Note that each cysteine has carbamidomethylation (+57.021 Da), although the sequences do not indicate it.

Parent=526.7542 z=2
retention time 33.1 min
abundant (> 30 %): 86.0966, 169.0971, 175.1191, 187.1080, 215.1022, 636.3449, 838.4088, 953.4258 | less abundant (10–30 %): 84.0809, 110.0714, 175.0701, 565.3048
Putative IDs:
1. VDSDANYLR | 99%
PTMs: none
Matched intensity: 74%
Bond coverage: 5 of 8
Precursor neutral mass: 1051.494 Da
Order not shown by the fragments: S3-D4, N6-L8
Annotation:
86.0966 → imm. L/I
175.1191 → y1
187.1080 → a2
215.1022 → b2
565.3048 → y4
636.3449 → y5
838.4088 → y7
953.4258 → y8

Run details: The sample material stems from Microbacterium sp. LEw-1055. Shotgun proteomics of the bacterium Microbacterium lemovicicum Viu22 exposed to 10 µM uranyl nitrate versus an untreated control, sampled at 30 min, 4 h and 24 h. Proteins were identified against a database derived from the strain's complete genome. Conditions of this sample: strain: Viu22. Protease used: trypsin. Measured on Q Exactive HF.